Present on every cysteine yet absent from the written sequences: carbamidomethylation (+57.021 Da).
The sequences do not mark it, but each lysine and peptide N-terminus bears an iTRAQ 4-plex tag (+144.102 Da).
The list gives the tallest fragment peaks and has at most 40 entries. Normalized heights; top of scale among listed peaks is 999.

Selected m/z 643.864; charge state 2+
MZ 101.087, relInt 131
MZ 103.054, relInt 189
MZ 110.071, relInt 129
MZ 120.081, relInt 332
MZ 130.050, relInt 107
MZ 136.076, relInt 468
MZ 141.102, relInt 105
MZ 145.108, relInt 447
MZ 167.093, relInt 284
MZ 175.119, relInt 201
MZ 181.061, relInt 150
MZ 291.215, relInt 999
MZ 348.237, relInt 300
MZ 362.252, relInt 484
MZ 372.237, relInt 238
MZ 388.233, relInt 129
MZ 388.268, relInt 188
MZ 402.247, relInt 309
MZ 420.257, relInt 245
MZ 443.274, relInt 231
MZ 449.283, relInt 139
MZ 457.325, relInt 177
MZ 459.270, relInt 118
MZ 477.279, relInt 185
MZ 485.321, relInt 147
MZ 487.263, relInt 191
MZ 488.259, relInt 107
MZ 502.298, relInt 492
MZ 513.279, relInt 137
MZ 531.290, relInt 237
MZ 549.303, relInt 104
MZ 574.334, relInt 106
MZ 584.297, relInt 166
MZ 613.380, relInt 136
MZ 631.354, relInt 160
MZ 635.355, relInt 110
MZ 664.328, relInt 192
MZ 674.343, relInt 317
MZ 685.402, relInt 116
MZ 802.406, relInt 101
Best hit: INLQGDIVDR [0.99]
Elemental formula: C52[13C]3H95N16[15N]O18 | Calculated mass: 1285.7112 Da | Matched intensity: 26% | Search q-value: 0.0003 | Protein match: Alpha-adducin (ADD1, P35611) | Location: 200-209 | Measured neutral mass: 1285.713 Da
Labelled peaks:
175.119  y1
502.298  y4
674.343  y6
802.406  y7
372.237  b2
485.321  b3
613.380  b4
457.325  a3
635.355  prec-NH3^2+
145.108  cleaved tag

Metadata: This sample is of Homo sapiens origin. The proteins were cleaved with trypsin. Fragmentation: HCD; instrument: LTQ Orbitrap.